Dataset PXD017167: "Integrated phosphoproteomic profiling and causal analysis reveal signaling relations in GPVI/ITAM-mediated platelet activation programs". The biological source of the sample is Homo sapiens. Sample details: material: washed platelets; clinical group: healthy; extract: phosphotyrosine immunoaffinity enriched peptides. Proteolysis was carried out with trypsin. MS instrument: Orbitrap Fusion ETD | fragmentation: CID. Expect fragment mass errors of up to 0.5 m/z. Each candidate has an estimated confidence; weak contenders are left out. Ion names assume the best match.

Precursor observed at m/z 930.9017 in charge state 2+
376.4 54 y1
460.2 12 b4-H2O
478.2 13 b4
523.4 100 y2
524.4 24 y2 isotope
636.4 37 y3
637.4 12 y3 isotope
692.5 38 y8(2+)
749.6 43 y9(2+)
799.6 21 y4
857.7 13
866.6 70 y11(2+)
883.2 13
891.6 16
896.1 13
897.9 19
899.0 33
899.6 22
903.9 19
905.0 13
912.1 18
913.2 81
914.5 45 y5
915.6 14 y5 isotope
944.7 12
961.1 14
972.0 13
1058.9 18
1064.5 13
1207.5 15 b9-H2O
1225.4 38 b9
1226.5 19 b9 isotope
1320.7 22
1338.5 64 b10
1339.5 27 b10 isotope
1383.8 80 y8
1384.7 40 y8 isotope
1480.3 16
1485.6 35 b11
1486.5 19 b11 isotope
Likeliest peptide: [Acetyl]-SSM[Oxidation]NPEY[Phospho]DYLFK[TMT6plex] (high, 99%)
Elemental formula: C78[13C]4H119N15[15N]O29PS
Calculated monoisotopic mass: 1859.7892 Da
Matched intensity: 69%
Protein: Ras-related protein Rab-1A (RAB1A, P62820)
Residues: 2-13
Taxon: Homo sapiens